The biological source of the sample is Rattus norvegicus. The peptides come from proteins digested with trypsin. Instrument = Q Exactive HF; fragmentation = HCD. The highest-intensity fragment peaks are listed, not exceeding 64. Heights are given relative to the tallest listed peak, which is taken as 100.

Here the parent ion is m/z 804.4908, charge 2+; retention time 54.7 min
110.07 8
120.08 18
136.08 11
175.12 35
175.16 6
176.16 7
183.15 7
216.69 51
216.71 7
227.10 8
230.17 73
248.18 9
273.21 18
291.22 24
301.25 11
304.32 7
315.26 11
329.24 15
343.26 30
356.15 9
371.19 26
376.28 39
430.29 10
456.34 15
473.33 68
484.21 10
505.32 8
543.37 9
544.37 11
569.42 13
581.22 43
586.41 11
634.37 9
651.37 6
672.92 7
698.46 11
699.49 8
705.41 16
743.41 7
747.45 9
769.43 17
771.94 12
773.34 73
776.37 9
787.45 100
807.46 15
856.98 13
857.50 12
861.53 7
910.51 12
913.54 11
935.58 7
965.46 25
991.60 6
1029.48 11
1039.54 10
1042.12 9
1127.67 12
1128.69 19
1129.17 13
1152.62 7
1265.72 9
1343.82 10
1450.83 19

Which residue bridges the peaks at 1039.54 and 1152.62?
Subtraction gives 113.08, which matches the residue mass of leucine or isoleucine (L/I) (113.08).

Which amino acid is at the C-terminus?
It is lysine (K).

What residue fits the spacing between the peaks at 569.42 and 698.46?
Gap of 129.04 observed, consistent with residue mass 129.04 for glutamate (E).

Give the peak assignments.
| m/z | ion |
|---|---|
| 136.08 | Y immonium |
| 230.17 | tag ion |
| 315.26 | a1 |
| 343.26 | b1 |
| 376.28 | y1 |
| 456.34 | b2 |
| 505.32 | y2 |
| 569.42 | b3 |
| 634.37 | y3 |
| 698.46 | b4 |
| 747.45 | y4 |
| 861.53 | b5 |
| 910.51 | y5 |
| 1039.54 | y6 |
| 1152.62 | y7 |
| 1265.72 | y8 |

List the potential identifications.
(+229.16)-LLLEYLEEK(+229.16)
ID confidence: secure, 99%

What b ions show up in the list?
b1, b2, b3, b4 and b5.

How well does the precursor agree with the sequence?
Computed m/z 804.4867, giving +5.2 ppm error.

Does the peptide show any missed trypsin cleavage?
None present.